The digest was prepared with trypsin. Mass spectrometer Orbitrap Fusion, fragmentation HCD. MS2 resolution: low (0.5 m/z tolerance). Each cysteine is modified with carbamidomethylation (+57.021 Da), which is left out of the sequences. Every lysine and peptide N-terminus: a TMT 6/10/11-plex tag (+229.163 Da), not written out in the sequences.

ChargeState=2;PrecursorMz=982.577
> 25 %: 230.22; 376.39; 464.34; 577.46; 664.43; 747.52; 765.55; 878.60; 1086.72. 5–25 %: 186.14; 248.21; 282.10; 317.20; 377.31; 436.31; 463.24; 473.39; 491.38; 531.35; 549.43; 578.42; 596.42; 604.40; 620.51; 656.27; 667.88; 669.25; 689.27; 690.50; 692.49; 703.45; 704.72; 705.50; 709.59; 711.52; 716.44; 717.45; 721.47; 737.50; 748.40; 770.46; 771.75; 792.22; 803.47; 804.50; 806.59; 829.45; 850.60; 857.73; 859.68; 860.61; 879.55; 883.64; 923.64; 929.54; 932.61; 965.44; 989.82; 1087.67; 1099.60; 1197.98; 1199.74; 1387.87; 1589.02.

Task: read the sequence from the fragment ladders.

The precursor sits at m/z 982.577 with charge 2+, so the neutral mass is 1963.139 Da.

The y ions, taken from the C-terminus, build up from water plus a proton (19.018):
y1 376.39: +357.37 = K(+229.16)
y2 491.38: +114.99 = D
y3 604.40: +113.02 = L/I
y4 717.45: +113.05 = L/I
y5 804.50: +87.05 = S
y6 932.61: +128.11 = Q
y8 1086.72: +154.11 = a gap, perhaps G + P
y9 1199.74: +113.02 = L/I
y11 1387.87: +188.13 = a gap, perhaps G + M, or S + T
From the final y ion to the whole peptide (MH+): 576.28 = a gap, not read here

From the N-terminus, the b series, with one proton (1.007) as its origin:
b1 317.20: +316.19 = S with the terminal +229.16
b2 464.34: +147.14 = F
b3 577.46: +113.12 = L/I
b4 664.43: +86.97 = S
b5 765.55: +101.12 = T
b6 878.60: +113.05 = L/I
b? 1589.02: +710.42 = a gap, not read here
The gap from the last b ion to the whole peptide (MH+, less water) is 357.12, which corresponds to K(+229.16)

Reading, N- to C-terminus: SFLSTL(154.11 Da)QSLLDK (unresolved stretches are given as masses). L stands for leucine or isoleucine, which have the same mass.

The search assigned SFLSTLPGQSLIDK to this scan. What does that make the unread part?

154.11 Da is PG, whose residues add up to 154.074.
Total: 1963.140 Da calculated, 1963.139 Da from the precursor.

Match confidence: 0.99
Annotation: b1 317.20 | y1 376.39 | y1 M+1 377.31 | a2 436.31 | b2 464.34 | y2-H2O 473.39 | y2 491.38 | a3 549.43 | b3 577.46 | b3 M+1 578.42 | y3 604.40 | b4 664.43 | y4 717.45 | a5 737.50 | b5-H2O 747.52 | b5-H2O M+1 748.40 | b5 765.55 | y5 804.50 | a6 850.60 | b6-H2O 860.61 | b6 878.60 | b6 M+1 879.55 | y6 932.61 | y8 1086.72 | y8 M+1 1087.67 | y9 1199.74 | y11 1387.87 | b13 1589.02